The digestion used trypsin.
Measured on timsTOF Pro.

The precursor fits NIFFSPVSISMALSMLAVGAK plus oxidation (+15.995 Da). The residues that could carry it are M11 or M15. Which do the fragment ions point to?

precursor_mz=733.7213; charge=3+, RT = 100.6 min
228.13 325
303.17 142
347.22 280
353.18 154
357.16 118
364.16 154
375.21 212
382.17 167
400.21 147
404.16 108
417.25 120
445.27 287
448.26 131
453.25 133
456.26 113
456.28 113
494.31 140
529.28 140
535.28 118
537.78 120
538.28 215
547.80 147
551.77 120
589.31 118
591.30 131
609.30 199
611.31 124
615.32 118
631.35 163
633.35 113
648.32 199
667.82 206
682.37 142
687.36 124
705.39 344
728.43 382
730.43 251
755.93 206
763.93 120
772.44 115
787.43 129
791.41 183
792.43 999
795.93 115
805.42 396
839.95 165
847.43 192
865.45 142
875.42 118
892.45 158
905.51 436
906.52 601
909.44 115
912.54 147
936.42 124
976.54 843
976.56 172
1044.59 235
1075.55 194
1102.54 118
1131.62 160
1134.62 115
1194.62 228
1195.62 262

Ion(s) y(8) at 792.43, y(9) at 905.51 and y(10) at 976.54: match for M15, no match for M11. The peptide is NIFFSPVSISMALSM(ox)LAVGAK; the site is M15.

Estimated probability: 0.99
Fragment assignments: y(8) 792.43, y(10) 976.54, y(9) 905.51, b(7) 805.42, y(8)-CH4SO 728.43, y(7) 705.39, b(2) 228.13, y(5) 445.27, y(12) M+1 1195.62, y(12) 1194.62, b(3) 375.21, b(5) 609.30, b(10)-NH3 1075.55, b(8) 892.45, y(10)-CH4SO 912.54, y(9)²⁺ 453.25, b(5)-H2O 591.30, y(16)-CH4SO²⁺ 763.93, internal PVSISM 615.32, b(8)-NH3 875.42, y(16)²⁺ 795.93